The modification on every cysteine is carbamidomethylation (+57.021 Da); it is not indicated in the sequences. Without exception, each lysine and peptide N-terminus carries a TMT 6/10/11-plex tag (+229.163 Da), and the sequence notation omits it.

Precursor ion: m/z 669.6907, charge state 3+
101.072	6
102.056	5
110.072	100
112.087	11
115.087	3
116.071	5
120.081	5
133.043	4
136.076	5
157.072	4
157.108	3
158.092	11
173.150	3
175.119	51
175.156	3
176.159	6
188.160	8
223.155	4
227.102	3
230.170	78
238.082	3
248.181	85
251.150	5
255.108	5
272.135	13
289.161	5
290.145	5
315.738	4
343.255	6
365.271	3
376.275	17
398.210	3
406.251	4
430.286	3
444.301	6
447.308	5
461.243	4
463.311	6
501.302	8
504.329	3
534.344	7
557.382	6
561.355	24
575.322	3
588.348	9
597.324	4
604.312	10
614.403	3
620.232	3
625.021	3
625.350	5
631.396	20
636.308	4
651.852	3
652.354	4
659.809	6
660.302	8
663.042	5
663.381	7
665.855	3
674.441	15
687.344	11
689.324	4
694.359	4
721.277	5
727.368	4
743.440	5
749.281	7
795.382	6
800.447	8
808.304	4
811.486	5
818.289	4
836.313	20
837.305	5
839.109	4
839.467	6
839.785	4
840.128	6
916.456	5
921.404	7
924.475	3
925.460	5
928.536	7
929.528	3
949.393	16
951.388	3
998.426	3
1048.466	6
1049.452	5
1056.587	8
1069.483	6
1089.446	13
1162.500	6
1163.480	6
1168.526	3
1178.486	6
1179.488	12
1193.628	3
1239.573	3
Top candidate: SETFTCNVAHPASK (prob. 0.65)
Measured neutral mass: 2006.050 Da
Peak assignments:
102.056 imm E
110.072 imm H
120.081 imm F
133.043 imm C(cam)
223.155 y2-H2O++
230.170 tag ion
376.275 y1+
463.311 y2+
534.344 y3+
631.396 y4+
694.359 b4+
1069.483 b7+

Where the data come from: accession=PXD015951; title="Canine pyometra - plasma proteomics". The specimen is from Canis lupus familiaris. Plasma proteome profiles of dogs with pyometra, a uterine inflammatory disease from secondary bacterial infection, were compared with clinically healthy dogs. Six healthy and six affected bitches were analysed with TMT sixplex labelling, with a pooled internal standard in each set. Experimental condition: material: blood plasma. Digestion protease: trypsin. For these measurements the instrument was Q Exactive Plus.